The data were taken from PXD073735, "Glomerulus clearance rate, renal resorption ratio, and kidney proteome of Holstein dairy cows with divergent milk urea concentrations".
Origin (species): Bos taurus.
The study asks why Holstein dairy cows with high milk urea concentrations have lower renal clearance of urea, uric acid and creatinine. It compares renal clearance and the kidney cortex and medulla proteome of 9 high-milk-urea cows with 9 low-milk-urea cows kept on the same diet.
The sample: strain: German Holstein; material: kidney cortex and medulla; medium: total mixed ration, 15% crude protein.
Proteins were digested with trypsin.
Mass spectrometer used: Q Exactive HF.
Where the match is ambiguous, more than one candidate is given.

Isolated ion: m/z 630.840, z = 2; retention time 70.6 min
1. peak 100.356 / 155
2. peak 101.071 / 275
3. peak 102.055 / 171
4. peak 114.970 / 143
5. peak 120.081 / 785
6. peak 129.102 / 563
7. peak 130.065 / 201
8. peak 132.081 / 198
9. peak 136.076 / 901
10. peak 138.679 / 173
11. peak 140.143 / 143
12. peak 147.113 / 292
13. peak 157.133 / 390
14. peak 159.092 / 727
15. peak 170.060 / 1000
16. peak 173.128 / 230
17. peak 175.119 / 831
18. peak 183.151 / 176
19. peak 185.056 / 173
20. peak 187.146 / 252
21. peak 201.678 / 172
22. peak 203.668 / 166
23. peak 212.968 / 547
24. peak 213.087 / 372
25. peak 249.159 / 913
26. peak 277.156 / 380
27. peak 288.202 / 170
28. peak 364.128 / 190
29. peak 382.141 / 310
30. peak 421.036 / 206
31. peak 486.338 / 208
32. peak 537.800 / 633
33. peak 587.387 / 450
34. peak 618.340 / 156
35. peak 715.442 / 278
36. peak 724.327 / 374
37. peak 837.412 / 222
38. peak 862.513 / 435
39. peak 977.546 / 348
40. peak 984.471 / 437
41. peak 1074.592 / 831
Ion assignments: y1 (175.119) | y2 (288.202) | y4 (486.338) | y5 (587.387) | y6 (715.442) | y7 (862.513) | y8 (977.546) | y9 (1074.592) | y9^2 (537.800) | Imm-Q (101.071) | Imm-F (120.081) | Imm-W (159.092)
Top hit: WPDFQTVVIR
Chance of being right: 0.99
Mods: none
Theoretical neutral mass: 1259.6663 Da
Intensity explained: 38%
Cleavages seen: 8 of 9
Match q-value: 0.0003
Measured neutral mass: 1259.665 Da
Stretches of unproven order: none